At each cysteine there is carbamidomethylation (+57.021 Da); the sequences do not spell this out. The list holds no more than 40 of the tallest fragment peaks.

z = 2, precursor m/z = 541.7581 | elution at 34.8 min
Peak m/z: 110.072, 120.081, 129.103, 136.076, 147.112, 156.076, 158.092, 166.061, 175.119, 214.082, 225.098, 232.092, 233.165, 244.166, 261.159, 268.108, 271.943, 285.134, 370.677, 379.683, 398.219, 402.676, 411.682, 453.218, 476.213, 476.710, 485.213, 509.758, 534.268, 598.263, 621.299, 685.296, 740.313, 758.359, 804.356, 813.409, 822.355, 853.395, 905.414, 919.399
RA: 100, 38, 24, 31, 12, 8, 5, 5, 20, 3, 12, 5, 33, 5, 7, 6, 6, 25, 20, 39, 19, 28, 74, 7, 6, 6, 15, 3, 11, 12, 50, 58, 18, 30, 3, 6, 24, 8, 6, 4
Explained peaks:
y1+ 175.119
y4+ 598.263
y5+ 685.296
y6+ 822.355
y6++ 411.682
y7++ 485.213
b2+ 261.159
b3+ 398.219
y1-NH3+ 158.092
y4-CH4SO+ 534.268
y5-CH4SO+ 621.299
y6-CH4SO+ 758.359
y6-CH4SO++ 379.683
y6-H2O++ 402.676
y7-CH4SO++ 453.218
y7-H2O++ 476.213
a2+ 233.165
p-CH4SO++ 509.758
int. HS 225.098
int. FH 285.134
Imm-H 110.072
Imm-F 120.081
Proposed peptide: IFHSFM[+15.9949]ER [99%]
Modified residues: oxidation on M6; Molecular formula: C49H71N13O13S; Calculated mass: 1081.5015 Da; Precursor error: +0.1 ppm; Intensity explained: 78%; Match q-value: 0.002; Protein match: Inter-alpha-trypsin inhibitor heavy chain 4 (ITIH4, A0ABI7XZM6); Residues: 593-600; Precursor neutral mass: 1081.502 Da; Order not shown by the fragments: F5-E7

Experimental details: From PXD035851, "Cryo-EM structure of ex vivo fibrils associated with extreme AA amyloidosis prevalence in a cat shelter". The biological source of the sample is Felis catus. Conditions of this sample: strain: domestic short hair; material: kidney; health: AA amyloidosis with renal failure; setting: animal shelter. Protease for the digest: trypsin. Run on Q Exactive, fragmented with HCD.